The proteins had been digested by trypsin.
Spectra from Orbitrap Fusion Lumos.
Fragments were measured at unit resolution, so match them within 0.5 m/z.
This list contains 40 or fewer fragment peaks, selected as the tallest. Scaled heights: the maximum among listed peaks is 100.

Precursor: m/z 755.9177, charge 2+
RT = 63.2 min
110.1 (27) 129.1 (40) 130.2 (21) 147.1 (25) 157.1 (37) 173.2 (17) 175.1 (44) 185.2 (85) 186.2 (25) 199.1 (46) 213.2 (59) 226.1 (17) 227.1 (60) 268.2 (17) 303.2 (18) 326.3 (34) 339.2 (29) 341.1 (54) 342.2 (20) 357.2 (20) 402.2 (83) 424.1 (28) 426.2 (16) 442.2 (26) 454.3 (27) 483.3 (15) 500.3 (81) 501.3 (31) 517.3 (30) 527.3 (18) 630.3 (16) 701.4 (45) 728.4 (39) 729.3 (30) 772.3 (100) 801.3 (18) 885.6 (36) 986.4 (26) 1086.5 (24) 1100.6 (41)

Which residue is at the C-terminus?
R (arginine).

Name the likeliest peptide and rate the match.
LAPENTLAAIDVGAR 0.99

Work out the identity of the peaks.
a2 or y1-H2O at 157.1; y1 at 175.1; b2 at 185.2; y3 at 303.2; y4 at 402.2; y5 at 517.3; y6 at 630.3; y7 at 701.4; y8 at 772.3; y9 at 885.6; y10 at 986.4; y11 at 1100.6